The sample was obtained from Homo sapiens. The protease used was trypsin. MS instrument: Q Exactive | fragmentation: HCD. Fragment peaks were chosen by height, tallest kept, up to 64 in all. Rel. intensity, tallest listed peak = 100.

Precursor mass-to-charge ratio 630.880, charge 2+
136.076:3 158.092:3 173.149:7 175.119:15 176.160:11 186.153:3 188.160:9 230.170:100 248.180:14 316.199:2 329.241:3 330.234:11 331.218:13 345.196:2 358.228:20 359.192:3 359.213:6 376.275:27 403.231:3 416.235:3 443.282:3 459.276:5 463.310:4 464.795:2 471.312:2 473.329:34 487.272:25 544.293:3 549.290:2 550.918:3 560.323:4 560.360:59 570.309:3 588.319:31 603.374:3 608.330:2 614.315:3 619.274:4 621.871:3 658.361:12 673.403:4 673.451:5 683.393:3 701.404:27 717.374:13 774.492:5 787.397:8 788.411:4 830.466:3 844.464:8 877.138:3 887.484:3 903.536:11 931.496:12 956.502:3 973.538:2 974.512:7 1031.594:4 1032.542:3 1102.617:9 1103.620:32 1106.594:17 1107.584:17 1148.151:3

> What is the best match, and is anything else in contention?
1. [+229.1629]-QETLPSK[+229.1629]	99%

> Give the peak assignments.
230.170 [tag ion], 330.234 [a1], 358.228 [b1], 376.275 [y1], 459.276 [a2], 463.310 [y2], 487.272 [b2], 560.323 [a3], 560.360 [y3], 570.309 [b3-H2O], 588.319 [b3], 621.871 [prec-H2O^2], 673.451 [y4], 683.393 [b4-H2O], 701.404 [b4], 774.492 [y5], 903.536 [y6]

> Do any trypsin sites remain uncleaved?
No missed cleavages.